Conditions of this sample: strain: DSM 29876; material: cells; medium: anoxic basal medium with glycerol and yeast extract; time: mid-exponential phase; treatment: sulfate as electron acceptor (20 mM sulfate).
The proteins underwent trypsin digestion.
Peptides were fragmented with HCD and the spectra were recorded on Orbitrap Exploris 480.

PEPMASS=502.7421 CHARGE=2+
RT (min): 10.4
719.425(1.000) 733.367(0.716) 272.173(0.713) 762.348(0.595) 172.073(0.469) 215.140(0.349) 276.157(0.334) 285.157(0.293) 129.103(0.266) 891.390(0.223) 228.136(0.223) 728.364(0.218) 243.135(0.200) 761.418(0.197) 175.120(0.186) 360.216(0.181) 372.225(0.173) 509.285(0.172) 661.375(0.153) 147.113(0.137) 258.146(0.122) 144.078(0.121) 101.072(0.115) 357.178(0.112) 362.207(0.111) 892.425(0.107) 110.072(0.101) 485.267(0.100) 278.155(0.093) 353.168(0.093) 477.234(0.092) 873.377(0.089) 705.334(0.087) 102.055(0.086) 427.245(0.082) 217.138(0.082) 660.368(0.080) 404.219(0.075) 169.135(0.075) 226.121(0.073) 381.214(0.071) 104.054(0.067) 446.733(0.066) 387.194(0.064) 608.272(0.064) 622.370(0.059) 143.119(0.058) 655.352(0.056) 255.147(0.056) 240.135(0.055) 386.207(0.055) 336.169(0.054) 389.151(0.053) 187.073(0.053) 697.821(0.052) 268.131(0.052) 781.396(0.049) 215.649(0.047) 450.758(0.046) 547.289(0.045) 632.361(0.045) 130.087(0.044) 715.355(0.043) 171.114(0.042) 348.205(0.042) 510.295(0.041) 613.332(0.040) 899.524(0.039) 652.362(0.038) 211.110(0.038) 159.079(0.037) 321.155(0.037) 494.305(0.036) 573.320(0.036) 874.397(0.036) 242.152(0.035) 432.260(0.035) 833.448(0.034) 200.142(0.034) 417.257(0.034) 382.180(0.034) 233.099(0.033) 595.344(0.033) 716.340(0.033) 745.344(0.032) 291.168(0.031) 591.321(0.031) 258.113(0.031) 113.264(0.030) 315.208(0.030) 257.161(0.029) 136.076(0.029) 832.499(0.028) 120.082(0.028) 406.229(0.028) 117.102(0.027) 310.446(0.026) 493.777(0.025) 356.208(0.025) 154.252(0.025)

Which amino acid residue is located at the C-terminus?
Lysine (K).

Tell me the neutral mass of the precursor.
Take the m/z, subtract 1.00728, multiply what remains by 2, and you get 1003.470 Da.

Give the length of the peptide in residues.
The peptide has 10 residues.

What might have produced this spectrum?
IEGPMDAGSK
Confidence: 99%

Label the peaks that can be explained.
147.11	y1
291.17	y3
362.21	y4
477.23	y5
608.27	y6
705.33	y7
353.17	y7 2+
762.35	y8
891.39	y9
243.14	b2
129.10	y1-H2O
130.09	y1-NH3
873.38	y9-H2O
215.14	a2
102.06	immonium E
104.05	immonium M
Looks chimeric with: NGLPLHGPAK (2+, m/z 502.29): b2 172.07, b3 285.16, y4 372.23, y5 509.29, y6 622.37, y7 719.43